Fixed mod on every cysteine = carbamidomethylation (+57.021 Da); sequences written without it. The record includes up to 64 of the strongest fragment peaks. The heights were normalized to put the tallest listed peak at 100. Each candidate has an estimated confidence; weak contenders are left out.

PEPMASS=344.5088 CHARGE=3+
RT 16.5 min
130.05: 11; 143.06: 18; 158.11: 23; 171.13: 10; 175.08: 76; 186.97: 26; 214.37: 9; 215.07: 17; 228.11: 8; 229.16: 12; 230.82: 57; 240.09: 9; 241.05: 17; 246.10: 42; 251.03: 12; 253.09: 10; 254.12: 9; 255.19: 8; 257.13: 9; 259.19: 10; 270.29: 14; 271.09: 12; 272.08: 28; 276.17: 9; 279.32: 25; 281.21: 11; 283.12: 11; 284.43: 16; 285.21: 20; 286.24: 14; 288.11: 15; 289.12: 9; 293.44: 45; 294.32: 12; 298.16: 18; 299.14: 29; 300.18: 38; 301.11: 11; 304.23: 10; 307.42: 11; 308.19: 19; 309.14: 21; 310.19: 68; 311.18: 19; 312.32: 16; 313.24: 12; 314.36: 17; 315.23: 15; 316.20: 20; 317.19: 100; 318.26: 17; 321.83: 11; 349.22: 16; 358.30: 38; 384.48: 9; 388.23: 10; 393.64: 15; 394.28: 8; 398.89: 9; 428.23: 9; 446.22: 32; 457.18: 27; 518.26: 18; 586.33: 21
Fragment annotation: 158.11 y1-NH3; 175.08 y1; 228.11 y2-H2O; 229.16 a2 or b4^2; 240.09 b2-NH3; 246.10 y2; 257.13 b2; 288.11 y5^2; 293.44 b5^2; 299.14 y3-H2O; 300.18 a3; 310.19 b3-H2O; 317.19 y3; 358.30 b6^2; 388.23 y7^2; 393.64 b7^2; 446.22 y4; 457.18 b4; 586.33 b5
Proposed peptide: KQAEEEAAR (near certain)
Modifications: none
Molecular formula: C41H70N14O17
Error: +0.2 ppm
Explained intensity: 47%
Bond coverage: 6 of 8
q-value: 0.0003
Order not fixed by the main ion series: K1-Q2, A3-E4

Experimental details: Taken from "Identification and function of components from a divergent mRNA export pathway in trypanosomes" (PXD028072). The specimen is from Trypanosoma cruzi Dm28c. Recorded for this sample: strain: Dm28c; genotype: wild type. Digested with trypsin. The measurements were made on LTQ Orbitrap XL ETD. Fragment m/z values are accurate only to about 0.5.